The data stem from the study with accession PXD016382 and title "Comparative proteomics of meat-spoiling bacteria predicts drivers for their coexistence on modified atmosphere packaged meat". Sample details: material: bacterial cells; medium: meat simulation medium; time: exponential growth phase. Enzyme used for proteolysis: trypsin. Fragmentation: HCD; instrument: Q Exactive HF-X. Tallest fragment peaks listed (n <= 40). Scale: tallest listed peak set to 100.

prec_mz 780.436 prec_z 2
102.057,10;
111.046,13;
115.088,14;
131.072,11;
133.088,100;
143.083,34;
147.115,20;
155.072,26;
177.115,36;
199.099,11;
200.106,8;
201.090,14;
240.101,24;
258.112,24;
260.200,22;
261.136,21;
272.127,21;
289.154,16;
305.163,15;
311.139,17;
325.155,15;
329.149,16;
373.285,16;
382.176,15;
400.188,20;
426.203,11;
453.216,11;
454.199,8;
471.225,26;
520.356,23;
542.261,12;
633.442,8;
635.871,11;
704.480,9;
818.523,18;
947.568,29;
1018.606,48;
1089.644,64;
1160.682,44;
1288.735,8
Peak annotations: y1+ +K (147.115); y2+ +I (260.200); y3+ +I (373.285); y4+ +F (520.356); y5+ +L (633.442); y6+ +A (704.480); y7+ +N (818.523); y8+ +E (947.568); y9+ +A (1018.606); y10+ +A (1089.644); y11+ +A (1160.682); y12+ +Q (1288.735); b2+ +AA (143.083); b3+ +E (272.127); b4+ +Q (400.188); b5+ +A (471.225); b6+ +A (542.261); y12-H2O++ (635.871); b4-H2O+ (382.176); b5-H2O+ (453.216); b5-NH3+ (454.199); a2+ (115.088); int(QA) (200.106); int(AE) (201.090); int(EQ-H2O) (240.101); int(EQ) (258.112); int(AEQ-H2O) (311.139); int(AEQ) (329.149); imm. E (102.057)
Top candidate: AAEQAAAENALFIIK
Probability: 0.99
Other candidates: -
Modifications: none
Calculated mass: 1558.8355 Da
Bonds covered: 13 of 14
From protein: Ribonuclease 3 (rnc, A0AAW9KB63)
Residues: 215-229
Organism: Carnobacterium maltaromaticum
Observed mass: 1558.857 Da